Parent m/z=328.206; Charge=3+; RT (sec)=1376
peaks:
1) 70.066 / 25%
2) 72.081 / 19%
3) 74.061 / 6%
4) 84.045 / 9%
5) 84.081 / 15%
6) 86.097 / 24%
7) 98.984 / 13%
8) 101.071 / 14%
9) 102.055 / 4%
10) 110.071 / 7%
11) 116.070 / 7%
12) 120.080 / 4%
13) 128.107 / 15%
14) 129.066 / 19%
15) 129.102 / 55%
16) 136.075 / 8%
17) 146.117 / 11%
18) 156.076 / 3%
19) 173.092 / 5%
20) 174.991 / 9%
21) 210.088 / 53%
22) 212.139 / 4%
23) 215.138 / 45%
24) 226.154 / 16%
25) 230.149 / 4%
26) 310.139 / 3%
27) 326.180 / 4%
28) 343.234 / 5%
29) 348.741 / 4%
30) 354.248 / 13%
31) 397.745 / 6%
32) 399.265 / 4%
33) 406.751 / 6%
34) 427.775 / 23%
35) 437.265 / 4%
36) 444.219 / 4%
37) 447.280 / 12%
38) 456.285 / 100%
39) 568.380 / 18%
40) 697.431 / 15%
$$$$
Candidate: AGGTKPKKPV
Probability correct: 99%
Other contenders: -
PTMs: none
Molecular formula: C44H79N13O12
Calculated mass: 981.5971 Da
Share of listed intensity explained: 56%
Backbone bonds with an ion: 7 of 9
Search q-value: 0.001
Species: Homo sapiens
Observed mass: 981.596 Da
Specificity: one end was not made by the enzyme
Residues whose order the peaks leave open: P6-K7, P9-V10
Fragment ions: y_2 at 215.14; y_3 at 343.23; y_5 at 568.38; y_6++ at 348.74; y_7++ at 399.27; y_8++ at 427.78; y_9++ at 456.29; b_2 at 129.07; y_9-H2O++ at 447.28; a_2 at 101.07; int. TK-H2O at 212.14; int. KP at 226.15; int. TK at 230.15; int. KPK at 354.25; imm. P at 70.07; imm. V at 72.08; imm. T at 74.06; imm. K-NH3 at 84.08

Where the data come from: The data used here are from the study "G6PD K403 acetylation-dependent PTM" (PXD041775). Organism: Homo sapiens. Sample details: strain: HEK293T; material: immunoprecipitated Flag-tagged G6PD (gel band); extract: anti-Flag immunoprecipitation, in-gel tryptic digest. Proteins were subjected to digestion with trypsin. Fragmentation: HCD; instrument: Q Exactive.